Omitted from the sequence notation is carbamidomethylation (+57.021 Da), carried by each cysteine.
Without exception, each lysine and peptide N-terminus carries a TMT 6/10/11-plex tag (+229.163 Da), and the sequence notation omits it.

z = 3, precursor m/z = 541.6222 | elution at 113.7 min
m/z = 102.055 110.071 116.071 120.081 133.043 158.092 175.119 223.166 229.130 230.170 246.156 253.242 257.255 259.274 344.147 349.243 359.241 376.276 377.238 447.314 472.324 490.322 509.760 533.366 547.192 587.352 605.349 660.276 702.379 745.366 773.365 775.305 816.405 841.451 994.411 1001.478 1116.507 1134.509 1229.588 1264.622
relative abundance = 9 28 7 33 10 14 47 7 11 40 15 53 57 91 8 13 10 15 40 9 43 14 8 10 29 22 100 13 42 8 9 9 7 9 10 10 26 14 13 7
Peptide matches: {"FIDCRDDLIAR": "99%"}
Modified residues: only the fixed ones; Chemical formula: C67[13C]4H116N19[15N]O21S; Protein match: Lysophosphatidic acid phosphatase type 6 (MGAL_10B025704, A0A8B6HA94); Residues: 178-188; Taxon: Mytilus galloprovincialis; Observed mass: 1621.845 Da; Residues whose order the peaks leave open: C4-R5
Peak assignments:
- 605.349: b3
- 175.119: y1
- 472.324: y4
- 702.379: y6
- 230.170: intact tag
- 377.238: b1
- 120.081: imm F
- 547.192: int. DCRD
- 1116.507: y9-NH3
- 587.352: y5
- 246.156: y2
- 158.092: y1-NH3
- 490.322: b2
- 1134.509: b7-NH3
- 1229.588: y10-NH3
- 349.243: a1
- 229.130: y2-NH3
- 1001.478: y8-NH3
- 133.043: imm C(cam)
- 359.241: y3
- 841.451: y7-NH3
- 344.147: int. DDL
- 509.760: y8++
- 1264.622: b8

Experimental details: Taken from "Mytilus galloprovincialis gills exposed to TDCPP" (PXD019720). Material from Mytilus galloprovincialis was analysed. Sample details: run type: fraction series; material: gills; mixed conditions: control, solvent control (acetone) and TDCPP 10 µg/L at 7 and 28 days; extract: high pH reversed-phase peptide fraction; fraction: fraction 4. Proteolysis: trypsin. MS/MS acquired on LTQ Orbitrap Elite.